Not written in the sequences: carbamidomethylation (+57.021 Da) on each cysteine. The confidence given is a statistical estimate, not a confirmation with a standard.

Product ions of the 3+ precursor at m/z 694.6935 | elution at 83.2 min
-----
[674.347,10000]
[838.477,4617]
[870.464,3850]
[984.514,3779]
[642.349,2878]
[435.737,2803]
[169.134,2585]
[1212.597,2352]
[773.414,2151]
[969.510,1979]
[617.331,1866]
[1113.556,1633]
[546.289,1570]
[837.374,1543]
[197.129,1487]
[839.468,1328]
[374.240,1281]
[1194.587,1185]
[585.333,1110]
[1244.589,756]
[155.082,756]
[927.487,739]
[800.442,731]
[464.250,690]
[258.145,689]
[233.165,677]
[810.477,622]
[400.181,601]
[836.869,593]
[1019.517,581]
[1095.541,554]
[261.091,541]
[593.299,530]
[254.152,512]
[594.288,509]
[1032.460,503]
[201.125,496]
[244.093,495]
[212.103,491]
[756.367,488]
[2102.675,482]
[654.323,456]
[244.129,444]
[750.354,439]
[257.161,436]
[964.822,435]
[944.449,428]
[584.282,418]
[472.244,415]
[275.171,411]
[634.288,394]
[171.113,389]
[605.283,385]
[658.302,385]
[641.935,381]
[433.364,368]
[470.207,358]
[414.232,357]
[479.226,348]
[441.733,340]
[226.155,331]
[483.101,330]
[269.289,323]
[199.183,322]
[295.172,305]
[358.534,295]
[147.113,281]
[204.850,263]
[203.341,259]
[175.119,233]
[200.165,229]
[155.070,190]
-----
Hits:
1) KDIDLGPVMEGGPVGAGDVQK | 99%
Mods: none
Calculated monoisotopic mass: 2081.0463 Da
Precursor mass error: +5.9 ppm
Share of listed intensity explained: 77%
Bond coverage: 16 of 20
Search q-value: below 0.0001
Protein match: Transport and Golgi organization protein 1 homolog (Mia3, Q8BI84)
Location: 1134-1154
Protein's organism: Mus musculus
Neutral mass: 2081.059 Da
Ions assigned:
m/z 147.11: y(1)
m/z 155.08: GP internal
m/z 169.13: PV-CO internal
m/z 171.11: LG internal
m/z 197.13: PV internal
m/z 212.10: GGP internal
m/z 244.09: EGG internal
m/z 244.13: b(2)
m/z 254.15: GPV internal
m/z 257.16: y(2)-H2O
m/z 258.15: y(2)-NH3
m/z 261.09: ME internal
m/z 275.17: y(2)
m/z 374.24: y(3)
m/z 400.18: GDVQ internal
m/z 435.74: y(9)²⁺
m/z 464.25: y(10)²⁺
m/z 472.24: b(4)
m/z 546.29: y(5)
m/z 585.33: b(5)
m/z 617.33: y(6)
m/z 642.35: b(6)
m/z 674.35: y(7)
m/z 773.41: y(8)
m/z 810.48: a(8)
m/z 838.48: b(8)
m/z 870.46: y(9)
m/z 927.49: y(10)
m/z 969.51: b(9)
m/z 984.51: y(11)
m/z 1095.54: y(12)-H2O
m/z 1113.56: y(12)
m/z 1194.59: b(12)-H2O
m/z 1212.60: b(12)
m/z 1244.59: y(13)

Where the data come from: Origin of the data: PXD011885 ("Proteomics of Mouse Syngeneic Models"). Taxonomy: Mus musculus. Ten commonly used mouse syngeneic tumor models were characterised by proteomics, alongside genomics and transcriptomics, to compare them with human tumors for immuno-oncology model selection. Cells grown in vitro and tumors grown in immunocompetent strain-matched mice were split into membrane-enriched and soluble fractions. These runs are membrane fractions, one per model. Sample details: strain: F9; tumor type: teratocarcinoma; extract: membrane-enriched fraction. For digestion, trypsin was used. Which instrument and fragmentation? Q Exactive and HCD.